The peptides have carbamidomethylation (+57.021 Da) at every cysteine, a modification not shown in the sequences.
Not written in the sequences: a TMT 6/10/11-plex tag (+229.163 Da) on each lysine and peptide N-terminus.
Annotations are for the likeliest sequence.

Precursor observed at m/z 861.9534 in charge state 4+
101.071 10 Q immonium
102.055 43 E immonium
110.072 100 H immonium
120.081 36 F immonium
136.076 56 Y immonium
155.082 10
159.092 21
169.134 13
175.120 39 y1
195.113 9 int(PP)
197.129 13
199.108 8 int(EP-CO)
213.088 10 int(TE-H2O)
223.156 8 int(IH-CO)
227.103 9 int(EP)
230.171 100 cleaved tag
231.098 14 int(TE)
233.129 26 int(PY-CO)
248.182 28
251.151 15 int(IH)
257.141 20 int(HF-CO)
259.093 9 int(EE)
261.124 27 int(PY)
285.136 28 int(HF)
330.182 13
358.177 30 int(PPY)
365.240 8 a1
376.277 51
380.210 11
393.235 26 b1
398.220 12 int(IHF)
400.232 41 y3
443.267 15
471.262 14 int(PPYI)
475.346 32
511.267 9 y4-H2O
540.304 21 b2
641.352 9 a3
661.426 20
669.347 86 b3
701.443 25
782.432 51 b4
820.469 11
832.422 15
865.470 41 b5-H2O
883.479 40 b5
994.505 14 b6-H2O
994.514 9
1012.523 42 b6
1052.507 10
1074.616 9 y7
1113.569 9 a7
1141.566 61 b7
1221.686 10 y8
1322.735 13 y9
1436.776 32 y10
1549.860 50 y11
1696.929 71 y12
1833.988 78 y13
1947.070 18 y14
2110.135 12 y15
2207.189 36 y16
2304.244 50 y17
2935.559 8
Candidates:
  YFEITEEPPYIHFLNTFTSKEPQR (confidence 0.99)
Calculated monoisotopic mass: 3443.7807 Da | Precursor error: +1.1 ppm | Backbone bonds with an ion: 19 of 23 | Species: Homo sapiens | Residues the ladder does not order: T18-E21, P22-Q23

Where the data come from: Biological source: Homo sapiens. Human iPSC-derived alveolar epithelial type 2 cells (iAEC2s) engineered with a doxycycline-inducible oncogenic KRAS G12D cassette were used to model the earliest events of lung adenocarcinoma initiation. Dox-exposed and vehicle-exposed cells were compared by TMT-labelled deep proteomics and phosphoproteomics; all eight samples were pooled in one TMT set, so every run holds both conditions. Recorded for this sample: strain: iPSC line with NKX2-1 GFP and SFTPC tdTomato reporters; material: iPSC-derived alveolar epithelial type 2 cells; genotype: doxycycline-inducible KRAS G12D in AAVS1; extract: whole proteome; tmt mix: doxycycline vs vehicle. The peptides result from digestion with trypsin. Data were collected on Q Exactive HF-X. Processing: isotope clusters collapsed and converted to charge 1; other peaks left as measured.